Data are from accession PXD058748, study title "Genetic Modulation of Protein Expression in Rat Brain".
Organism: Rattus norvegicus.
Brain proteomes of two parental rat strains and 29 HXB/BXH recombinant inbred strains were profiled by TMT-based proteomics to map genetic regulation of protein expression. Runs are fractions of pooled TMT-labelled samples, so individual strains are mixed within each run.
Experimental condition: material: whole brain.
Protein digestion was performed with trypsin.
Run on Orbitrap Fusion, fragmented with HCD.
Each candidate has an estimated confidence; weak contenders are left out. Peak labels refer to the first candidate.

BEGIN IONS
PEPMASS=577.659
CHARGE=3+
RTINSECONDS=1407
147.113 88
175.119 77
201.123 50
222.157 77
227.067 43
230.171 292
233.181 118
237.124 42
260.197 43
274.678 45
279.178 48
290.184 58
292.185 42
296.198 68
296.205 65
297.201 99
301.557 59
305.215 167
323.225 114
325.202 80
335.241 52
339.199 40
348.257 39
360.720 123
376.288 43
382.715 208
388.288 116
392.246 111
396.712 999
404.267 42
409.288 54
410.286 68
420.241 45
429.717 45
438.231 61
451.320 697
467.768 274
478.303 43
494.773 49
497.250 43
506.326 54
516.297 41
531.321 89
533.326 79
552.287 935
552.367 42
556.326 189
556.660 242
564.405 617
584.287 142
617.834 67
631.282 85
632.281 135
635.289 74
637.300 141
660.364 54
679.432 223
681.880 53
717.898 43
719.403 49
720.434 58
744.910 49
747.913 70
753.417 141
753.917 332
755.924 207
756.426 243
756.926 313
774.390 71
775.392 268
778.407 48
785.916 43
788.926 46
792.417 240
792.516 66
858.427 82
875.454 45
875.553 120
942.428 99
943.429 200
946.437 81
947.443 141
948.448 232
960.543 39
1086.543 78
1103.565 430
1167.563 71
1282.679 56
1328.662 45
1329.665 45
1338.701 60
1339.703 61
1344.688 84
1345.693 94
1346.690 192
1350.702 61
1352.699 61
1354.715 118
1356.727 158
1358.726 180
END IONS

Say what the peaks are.
396.712 [b4 2+]; 451.320 [y1]; 564.405 [y2]; 1103.565 [b7-CH4SO]; 775.392 [b4-NH3]; 556.660 [parent-CH4SO 3+ iso1]; 792.417 [b4]; 679.432 [y3]; 556.326 [parent-CH4SO 3+]; 305.215 [cleaved tag]; 584.287 [b7 2+]; 875.553 [y5-CH4SO]; 392.246 [b1]; 531.321 [b2-NH3]; 1167.563 [b7]; 792.516 [y4]; 660.364 [b3-NH3]; 875.454 [b5-CH4SO]; 274.678 [b2 2+]; 339.199 [b3 2+]

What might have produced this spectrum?
1. [TMTpro]-SREDM[Oxidation]IDIK[TMTpro]: secure

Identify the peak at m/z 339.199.
The peak at m/z 339.199 is b3 2+: the first 3 residues (SRE), charge 2+.

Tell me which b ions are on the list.
b1, b2, b3, b4 and b7.

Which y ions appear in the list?
y1, y2, y3 and y4.

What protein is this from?
Ras-related protein Rab-6A (Rab6a, Q9WVB1), residues 184 to 192 (shared; other genes: 1).